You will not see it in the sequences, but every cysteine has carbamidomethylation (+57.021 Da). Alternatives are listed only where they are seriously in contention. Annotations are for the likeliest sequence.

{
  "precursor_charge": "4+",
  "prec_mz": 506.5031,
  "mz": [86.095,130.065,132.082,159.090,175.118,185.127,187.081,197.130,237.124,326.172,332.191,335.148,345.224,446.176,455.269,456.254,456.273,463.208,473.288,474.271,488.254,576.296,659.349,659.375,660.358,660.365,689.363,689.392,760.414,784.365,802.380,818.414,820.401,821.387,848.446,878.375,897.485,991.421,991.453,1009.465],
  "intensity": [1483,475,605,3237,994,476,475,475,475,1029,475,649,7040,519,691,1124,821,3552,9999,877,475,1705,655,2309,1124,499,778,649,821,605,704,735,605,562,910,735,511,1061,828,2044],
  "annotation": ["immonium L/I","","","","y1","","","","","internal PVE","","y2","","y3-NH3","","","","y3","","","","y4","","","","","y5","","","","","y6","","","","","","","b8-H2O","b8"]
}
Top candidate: ELCQNHNIPVELIQCR
Reliability: highly likely
Molecular formula: C84H139N27O27S2
Theoretical neutral mass: 2021.9775 Da
Mass error: +2.9 ppm
Intensity explained: 27%
Bond coverage: 7 of 15
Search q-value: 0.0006
Precursor neutral mass: 2021.983 Da
Order not shown by the fragments: E1-I8, P9-V10

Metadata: Organism(s): Escherichia coli. Sample details: extract: phosphopeptide enrichment. Proteins were proteolysed with trypsin. Tandem mass spectra were obtained on TripleTOF 5600.